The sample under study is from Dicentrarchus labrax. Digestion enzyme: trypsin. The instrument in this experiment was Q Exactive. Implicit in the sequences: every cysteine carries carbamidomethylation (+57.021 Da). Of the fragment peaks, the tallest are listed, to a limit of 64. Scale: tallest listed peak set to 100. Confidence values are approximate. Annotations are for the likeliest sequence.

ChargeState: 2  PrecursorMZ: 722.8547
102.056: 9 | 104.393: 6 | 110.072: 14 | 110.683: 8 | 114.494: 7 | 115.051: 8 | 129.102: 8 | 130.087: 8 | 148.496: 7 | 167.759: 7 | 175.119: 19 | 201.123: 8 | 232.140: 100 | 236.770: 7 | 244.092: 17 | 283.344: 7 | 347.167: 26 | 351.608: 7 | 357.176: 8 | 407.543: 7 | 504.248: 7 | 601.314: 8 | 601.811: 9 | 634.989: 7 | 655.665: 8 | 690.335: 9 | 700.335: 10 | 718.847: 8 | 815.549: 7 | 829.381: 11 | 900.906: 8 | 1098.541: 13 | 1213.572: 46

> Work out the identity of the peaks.
232.14: y2, 1213.57: b11, 347.17: y3, 175.12: y1, 244.09: b3, 1098.54: b10, 829.38: y7-NH3, 700.34: y6-NH3, 601.81: y10++ M+1, 102.06: E immonium, 357.18: b4, 601.31: y10++, 115.05: b2

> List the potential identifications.
GGELELEVRDDGR, 99%